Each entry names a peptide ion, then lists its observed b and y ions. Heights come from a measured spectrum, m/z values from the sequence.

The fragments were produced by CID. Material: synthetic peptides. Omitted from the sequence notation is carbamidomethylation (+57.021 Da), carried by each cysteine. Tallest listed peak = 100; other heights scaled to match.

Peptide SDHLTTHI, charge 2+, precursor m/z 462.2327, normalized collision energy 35
203.0663 : 1 b2+
269.1608 : 9 y2+
340.1252 : 15 b3+
361.2032 : 87 y6++
370.2085 : 6 y3+
396.6854 : 53 b7++
418.7167 : 11 y7++
453.2092 : 100 b4+
471.2562 : 15 y4+
554.2569 : 3 b5+
584.3402 : 21 y5+
655.3046 : 3 b6+
721.3992 : 4 y6+
792.3635 : 6 b7+

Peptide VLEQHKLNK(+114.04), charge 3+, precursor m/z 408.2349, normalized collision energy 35
213.1598 : 18 b2+
261.1557 : 2 y1+
304.1635 : 1 b5++
342.2024 : 1 b3+
375.1987 : 3 y2+
377.2219 : 3 y5++
441.2512 : 6 y6++
481.7745 : 2 b8++
488.2827 : 4 y3+
505.7725 : 100 y7++
562.3146 : 65 y8++
616.3777 : 2 y4+
753.4366 : 1 y5+

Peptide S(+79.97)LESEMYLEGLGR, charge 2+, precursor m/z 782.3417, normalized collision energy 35
232.1404 : 37 y2+
281.0897 : 13 b2+
322.6899 : 5 y6++
345.2245 : 17 y3+
402.2459 : 100 y4+
404.2216 : 1 y7++
410.1323 : 37 b3+
469.7419 : 6 y8++
497.1643 : 12 b4+
531.2885 : 82 y5+
534.2631 : 3 y9++
577.7792 : 24 y10++
626.2069 : 8 b5+
642.3005 : 23 y11++
644.3726 : 91 y6+
698.8425 : 22 y12++
757.2474 : 56 b6+
807.4359 : 95 y7+
920.3107 : 15 b7+
938.4764 : 71 y8+
1033.3948 : 8 b8+
1067.5190 : 19 y9+
1154.5510 : 68 y10+
1162.4374 : 21 b9+
1219.4589 : 4 b10+
1283.5936 : 3 y11+
1332.5430 : 30 b11+
1389.5643 : 6 b12+

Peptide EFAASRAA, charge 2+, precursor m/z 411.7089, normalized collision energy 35
161.0921 : 5 y2+
273.6534 : 14 y6++
277.1183 : 8 b2+
317.1932 : 30 y3+
331.6665 : 2 b6++
348.1554 : 4 b3+
367.1850 : 12 b7++
404.2252 : 100 y4+
419.1925 : 1 b4+
475.2623 : 27 y5+
546.2994 : 21 y6+
662.3256 : 2 b6+

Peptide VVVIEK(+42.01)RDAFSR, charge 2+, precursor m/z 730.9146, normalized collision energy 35
262.1510 : 1 y2+
298.2125 : 5 b3+
355.7260 : 4 b6++
409.2194 : 2 y3+
411.2966 : 2 b4+
461.2487 : 34 y7++
480.2565 : 80 y4+
525.7700 : 1 y8++
526.8086 : 2 b9++
540.3392 : 2 b5+
582.3120 : 14 y9++
595.2834 : 13 y5+
600.3428 : 10 b10++
631.8462 : 4 y10++
643.8588 : 1 b11++
681.3804 : 4 y11++
710.4447 : 7 b6+
866.5458 : 7 b7+
921.4901 : 3 y7+
981.5728 : 100 b8+
1050.5327 : 1 y8+
1052.6099 : 6 b9+
1163.6167 : 1 y9+
1199.6783 : 7 b10+
1286.7103 : 10 b11+

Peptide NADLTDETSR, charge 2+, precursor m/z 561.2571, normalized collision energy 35
175.1190 : 3 y1+
186.0873 : 23 b2+
262.1510 : 10 y2+
301.1143 : 31 b3+
363.1987 : 16 y3+
411.2036 : 4 y7++
414.1983 : 42 b4+
468.7171 : 15 y8++
492.2412 : 15 y4+
504.2356 : 14 y9++
515.2460 : 28 b5+
607.2682 : 50 y5+
630.2729 : 7 b6+
708.3159 : 99 y6+
759.3156 : 9 b7+
821.4000 : 42 y7+
860.3632 : 10 b8+
936.4269 : 100 y8+
947.3953 : 3 b9+

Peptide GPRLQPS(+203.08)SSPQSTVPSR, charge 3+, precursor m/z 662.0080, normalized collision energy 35
262.1510 : 3 y2+
276.6663 : 4 b5++
311.1826 : 4 b3+
325.1927 : 2 b6++
359.2037 : 98 y3+
436.2352 : 100 y8++
458.2722 : 29 y4+
470.2484 : 2 b7++
479.7513 : 15 y9++
513.7643 : 2 b8++
523.2673 : 6 y10++
552.3253 : 44 b5+
557.2804 : 14 b9++
559.3198 : 26 y5+
605.8068 : 7 b10++
646.3519 : 34 y6+
668.3230 : 3 y11++
669.8361 : 5 b11++
713.3521 : 19 b12++
716.8494 : 44 y12++
763.8759 : 7 b13++
774.4105 : 5 y7+
813.4101 : 15 b14++
837.4207 : 4 y14++
861.9365 : 6 b15++
871.4632 : 44 y8+
905.4525 : 4 b16++
915.4713 : 2 y15++
939.4894 : 3 b7+
958.4952 : 4 y9+
1026.5215 : 1 b8+
1045.5272 : 5 y10+
1113.5535 : 15 b9+

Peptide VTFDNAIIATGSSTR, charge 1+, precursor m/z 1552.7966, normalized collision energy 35
679.3369 : 4 y7+
761.3828 : 2 b7+
792.4210 : 4 y8+
976.5422 : 4 y10+
1046.5516 : 6 b10+
1090.5851 : 100 y11+
1205.6121 : 4 y12+

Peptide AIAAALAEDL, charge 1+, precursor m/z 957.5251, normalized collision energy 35
327.2027 : 3 b4+
398.2398 : 12 b5+
511.3239 : 27 b6+
560.2926 : 7 y5+
582.3610 : 39 b7+
631.3297 : 6 y6+
702.3668 : 6 y7+
711.4036 : 71 b8+
773.4039 : 9 y8+
826.4305 : 100 b9+